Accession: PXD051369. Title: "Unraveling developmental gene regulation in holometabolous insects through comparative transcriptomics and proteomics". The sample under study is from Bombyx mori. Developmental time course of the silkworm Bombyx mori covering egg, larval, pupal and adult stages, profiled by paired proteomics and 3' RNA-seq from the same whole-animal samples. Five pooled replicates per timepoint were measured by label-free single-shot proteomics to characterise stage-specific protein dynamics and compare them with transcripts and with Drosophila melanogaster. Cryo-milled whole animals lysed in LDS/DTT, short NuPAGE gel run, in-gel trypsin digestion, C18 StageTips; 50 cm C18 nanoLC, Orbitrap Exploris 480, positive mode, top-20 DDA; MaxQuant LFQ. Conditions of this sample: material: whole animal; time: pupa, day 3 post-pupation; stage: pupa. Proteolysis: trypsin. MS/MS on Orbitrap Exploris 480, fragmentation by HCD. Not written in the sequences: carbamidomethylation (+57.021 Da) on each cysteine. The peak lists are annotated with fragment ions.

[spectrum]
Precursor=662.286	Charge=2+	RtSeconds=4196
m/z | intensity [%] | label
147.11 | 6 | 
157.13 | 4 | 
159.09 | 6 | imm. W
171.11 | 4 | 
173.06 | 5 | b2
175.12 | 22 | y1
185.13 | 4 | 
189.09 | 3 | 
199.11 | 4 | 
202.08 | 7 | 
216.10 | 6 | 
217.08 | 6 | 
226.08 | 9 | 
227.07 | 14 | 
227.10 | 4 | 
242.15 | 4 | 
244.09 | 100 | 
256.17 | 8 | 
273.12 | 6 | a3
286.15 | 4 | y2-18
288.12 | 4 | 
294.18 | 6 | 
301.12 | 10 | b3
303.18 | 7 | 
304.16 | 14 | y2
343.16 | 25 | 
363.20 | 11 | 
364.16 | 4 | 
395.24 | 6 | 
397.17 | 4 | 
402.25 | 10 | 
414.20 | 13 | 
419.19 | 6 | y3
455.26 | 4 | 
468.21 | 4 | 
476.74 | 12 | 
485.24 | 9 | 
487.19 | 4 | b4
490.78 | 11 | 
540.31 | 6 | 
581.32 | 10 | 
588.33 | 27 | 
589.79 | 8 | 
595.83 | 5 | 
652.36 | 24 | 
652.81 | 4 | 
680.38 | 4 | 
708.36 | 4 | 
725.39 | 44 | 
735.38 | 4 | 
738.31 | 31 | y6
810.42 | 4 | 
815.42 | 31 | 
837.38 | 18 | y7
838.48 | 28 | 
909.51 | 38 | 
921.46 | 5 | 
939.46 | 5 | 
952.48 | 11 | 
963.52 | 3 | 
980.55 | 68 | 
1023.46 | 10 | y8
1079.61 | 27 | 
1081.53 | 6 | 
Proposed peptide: GDQWVGFDDER
Estimated confidence: 99%
Calculated monoisotopic mass: 1322.5527 Da
Backbone bonds with an ion: 7 of 10
Order not fixed by the main ion series: G1-D2, G6-D8